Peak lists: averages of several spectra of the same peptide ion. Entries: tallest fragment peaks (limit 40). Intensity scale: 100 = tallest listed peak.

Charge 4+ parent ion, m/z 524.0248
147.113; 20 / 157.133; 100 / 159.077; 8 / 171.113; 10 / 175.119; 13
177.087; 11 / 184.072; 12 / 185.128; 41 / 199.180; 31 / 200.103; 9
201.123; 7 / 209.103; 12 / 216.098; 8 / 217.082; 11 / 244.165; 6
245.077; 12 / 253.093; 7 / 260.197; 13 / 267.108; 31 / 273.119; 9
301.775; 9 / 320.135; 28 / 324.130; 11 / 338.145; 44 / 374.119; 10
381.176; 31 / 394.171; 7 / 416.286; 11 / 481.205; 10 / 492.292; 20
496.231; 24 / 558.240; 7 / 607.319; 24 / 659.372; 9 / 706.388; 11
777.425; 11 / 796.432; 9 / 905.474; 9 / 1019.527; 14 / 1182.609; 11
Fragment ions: 147.113 = y1, 157.133 = a2, 185.128 = b2, 216.098 = int. SGA, 260.197 = y2, 273.119 = int. GSGA, 416.286 = y4, 659.372 = y6, 796.432 = y7, 1182.609 = y11
Best hit: AIVGSGAFAHSS(+42.01)GIHQDGVLK
Estimated confidence: probable, 90%
Chemical formula: C92H145N27O29
Cleavages seen: 7 of 20
From protein: 2-isopropylmalate synthase (leuA, P09151)
Protein's organism: Escherichia coli
Order not fixed by the main ion series: A1-I2, V3-H10, S11-I14, Q16-D17, G18-V19

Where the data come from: The sample analysed here came from Escherichia coli. Fragmentation mode: HCD.